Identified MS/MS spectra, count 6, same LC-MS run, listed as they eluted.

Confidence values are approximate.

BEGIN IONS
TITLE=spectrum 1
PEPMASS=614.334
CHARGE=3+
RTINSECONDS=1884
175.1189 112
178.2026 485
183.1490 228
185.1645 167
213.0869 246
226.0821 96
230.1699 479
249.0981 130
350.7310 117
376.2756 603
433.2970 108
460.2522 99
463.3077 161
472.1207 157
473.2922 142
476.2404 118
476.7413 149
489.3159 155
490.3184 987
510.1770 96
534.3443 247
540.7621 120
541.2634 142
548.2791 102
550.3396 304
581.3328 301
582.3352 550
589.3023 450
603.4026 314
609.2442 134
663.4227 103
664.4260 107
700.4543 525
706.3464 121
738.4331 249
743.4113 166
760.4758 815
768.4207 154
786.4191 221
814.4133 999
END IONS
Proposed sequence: [TMT6plex]-EETPQHEPLSSK[TMT6plex] selected as M+1
Match confidence: high, 99%
Assigned peaks:
intact tag 230.1699
y1+ 376.2756
y2+ 463.3077
b6++ 476.2404
b6++ 13C 476.7413
b7++ 540.7621
b7++ 13C 541.2634
y3+ 550.3396
b3+ 589.3023
y4+ 663.4227
y4+ 13C 664.4260
y5+ 760.4758
a5+ 786.4191
b5+ 814.4133

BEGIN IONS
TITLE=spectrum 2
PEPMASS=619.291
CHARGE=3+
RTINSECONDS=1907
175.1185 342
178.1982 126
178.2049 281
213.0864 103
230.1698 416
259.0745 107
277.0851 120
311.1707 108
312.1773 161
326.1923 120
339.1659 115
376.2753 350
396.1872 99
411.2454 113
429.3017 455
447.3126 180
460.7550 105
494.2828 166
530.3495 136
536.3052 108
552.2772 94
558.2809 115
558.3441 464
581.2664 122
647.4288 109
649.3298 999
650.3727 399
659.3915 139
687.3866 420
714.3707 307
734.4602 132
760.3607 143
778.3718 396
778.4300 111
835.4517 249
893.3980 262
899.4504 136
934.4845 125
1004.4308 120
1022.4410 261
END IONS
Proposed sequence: K[TMT6plex]AEEM[Oxidation]EDEPFTER
Match confidence: high, 99%
Assigned peaks:
y1+ 175.1185
intact tag 230.1698
int. EM[Oxidation]-H2O 259.0745
int. EM[Oxidation] 277.0851
b2+ 429.3017
a3+ 530.3495
y4+ 552.2772
b3+ 558.3441
y5+ 649.3298
a4+ 659.3915
b4+ 687.3866
y6-H2O+ 760.3607
y6+ 778.3718
y7+ 893.3980
y8-H2O+ 1004.4308
y8+ 1022.4410

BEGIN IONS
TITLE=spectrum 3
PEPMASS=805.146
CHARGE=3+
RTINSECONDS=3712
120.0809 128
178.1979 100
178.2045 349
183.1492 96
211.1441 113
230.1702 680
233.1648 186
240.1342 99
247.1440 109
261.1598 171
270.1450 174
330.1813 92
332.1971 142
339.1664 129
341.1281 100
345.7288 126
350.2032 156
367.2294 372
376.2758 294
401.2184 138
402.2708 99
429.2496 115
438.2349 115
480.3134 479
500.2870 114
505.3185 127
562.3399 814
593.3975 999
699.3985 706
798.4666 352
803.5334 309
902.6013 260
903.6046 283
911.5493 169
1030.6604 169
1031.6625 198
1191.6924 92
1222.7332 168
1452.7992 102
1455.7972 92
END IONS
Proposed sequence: [TMT6plex]-HLLPLVQC[Carbamidomethyl]PTLIVHGEK[TMT6plex] selected as M+1
Match confidence: high, 99%
Assigned peaks:
int. LP-CO 183.1492
int. LP 211.1441
intact tag 230.1702
b4++ 345.7288
y4++ 350.2032
b1+ 367.2294
y1+ 376.2758
b5++ 402.2708
b2+ 480.3134
y2+ 505.3185
y3+ 562.3399
b3+ 593.3975
y4+ 699.3985
y5+ 798.4666
b5+ 803.5334
b6+ 902.6013
b6+ 13C 903.6046
y6+ 911.5493
b7+ 1030.6604
b7+ 13C 1031.6625
y9+ 1222.7332

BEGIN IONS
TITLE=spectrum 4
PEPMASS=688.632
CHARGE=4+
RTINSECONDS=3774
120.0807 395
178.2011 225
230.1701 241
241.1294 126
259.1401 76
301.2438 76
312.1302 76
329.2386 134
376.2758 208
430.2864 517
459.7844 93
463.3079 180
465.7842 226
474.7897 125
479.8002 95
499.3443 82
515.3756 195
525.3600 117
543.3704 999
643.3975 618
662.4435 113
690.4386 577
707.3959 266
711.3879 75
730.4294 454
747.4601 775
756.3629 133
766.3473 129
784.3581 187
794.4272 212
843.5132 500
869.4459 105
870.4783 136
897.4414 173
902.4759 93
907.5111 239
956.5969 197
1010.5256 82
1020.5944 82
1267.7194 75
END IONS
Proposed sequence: [TMT6plex]-VTIFGESAGGISVSSHVVSPM[Oxidation]SK[TMT6plex] selected as M+1
Match confidence: fairly high, 90%
Assigned peaks:
Imm-F 120.0807
intact tag 230.1701
a1+ 301.2438
int. SSH 312.1302
b1+ 329.2386
y1+ 376.2758
b2+ 430.2864
y2+ 463.3079
a3+ 515.3756
b3-H2O+ 525.3600
b3+ 543.3704
y4-CH4SO+ 643.3975
a4+ 662.4435
b4+ 690.4386
y4+ 707.3959
y5-CH4SO+ 730.4294
b5+ 747.4601
y5+ 794.4272

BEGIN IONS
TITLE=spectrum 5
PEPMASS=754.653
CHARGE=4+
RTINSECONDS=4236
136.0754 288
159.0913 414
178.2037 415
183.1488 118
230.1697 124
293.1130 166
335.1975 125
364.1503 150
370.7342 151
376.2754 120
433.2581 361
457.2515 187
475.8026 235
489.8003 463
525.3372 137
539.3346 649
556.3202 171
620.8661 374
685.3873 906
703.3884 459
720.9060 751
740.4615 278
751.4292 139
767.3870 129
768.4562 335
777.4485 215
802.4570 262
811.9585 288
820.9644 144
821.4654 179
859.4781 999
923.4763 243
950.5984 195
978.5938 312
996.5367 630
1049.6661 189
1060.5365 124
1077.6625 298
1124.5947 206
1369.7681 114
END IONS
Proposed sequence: [TMT6plex]-RPEGVPLVYEALSWQHGVFVGAAM[Oxidation]R selected as M+1
Match confidence: high, 99%
Assigned peaks:
Imm-Y 136.0754
Imm-W 159.0913
intact tag 230.1697
int. YE 293.1130
b4++ 335.1975
int. YEA 364.1503
b6++ 433.2581
y5-CH4SO+ 457.2515
b7++ 489.8003
b8++ 539.3346
y6-CH4SO+ 556.3202
b9++ 620.8661
b10++ 685.3873
y7-CH4SO+ 703.3884
b11++ 720.9060
a5+ 740.4615
b5-NH3+ 751.4292
y7+ 767.3870
b5+ 768.4562
b12++ 777.4485
y8-CH4SO+ 802.4570
b13-H2O++ 811.9585
b13++ 820.9644
b13++ 13C 821.4654
y9-CH4SO+ 859.4781
y9+ 923.4763
a7+ 950.5984
b7+ 978.5938
y10-CH4SO+ 996.5367
a8+ 1049.6661
y10+ 1060.5365
b8+ 1077.6625
y11-CH4SO+ 1124.5947
b10+ 1369.7681

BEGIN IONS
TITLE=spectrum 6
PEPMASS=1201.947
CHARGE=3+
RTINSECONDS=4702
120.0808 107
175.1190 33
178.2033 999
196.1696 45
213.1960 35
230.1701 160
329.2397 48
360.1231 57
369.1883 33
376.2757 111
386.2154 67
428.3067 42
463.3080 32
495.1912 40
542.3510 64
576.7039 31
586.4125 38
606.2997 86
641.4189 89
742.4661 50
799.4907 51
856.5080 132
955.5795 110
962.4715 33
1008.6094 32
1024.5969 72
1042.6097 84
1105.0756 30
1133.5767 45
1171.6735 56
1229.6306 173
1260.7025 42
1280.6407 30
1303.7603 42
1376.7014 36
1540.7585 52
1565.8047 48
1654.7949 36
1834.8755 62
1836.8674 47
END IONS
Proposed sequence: [TMT6plex]-VVNVTGGVSFLNSVTPM[Oxidation]DYFPGLNLEGYPNR selected as M+2
Match confidence: fairly high, 95%
Assigned peaks:
Imm-F 120.0808
y1+ 175.1190
intact tag 230.1701
b1+ 329.2397
int. PM[Oxidation]D 360.1231
y3-NH3+ 369.1883
y3+ 386.2154
b2+ 428.3067
b3+ 542.3510
y5+ 606.2997
b4+ 641.4189
b5+ 742.4661
b6+ 799.4907
b7+ 856.5080
b8+ 955.5795
y8+ 962.4715
b9-H2O+ 1024.5969
b9+ 1042.6097
b10-H2O+ 1171.6735
y11+ 1229.6306
y12+ 1376.7014
y14+ 1654.7949
y16-CH4SO+ 1834.8755

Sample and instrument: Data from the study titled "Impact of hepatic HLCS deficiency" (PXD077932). Sample from Mus musculus. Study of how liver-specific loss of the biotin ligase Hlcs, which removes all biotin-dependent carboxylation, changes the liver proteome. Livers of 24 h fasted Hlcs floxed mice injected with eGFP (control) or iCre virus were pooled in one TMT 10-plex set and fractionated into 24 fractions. Sample details: run type: fraction series; material: liver; genotype: Hlcs floxed; time: 24 h fasted; tmt mix: eGFP-injected control and iCre-injected Hlcs liver knockout; fraction: 12. The digest was prepared with trypsin. Acquisition: HCD on Orbitrap Fusion Lumos.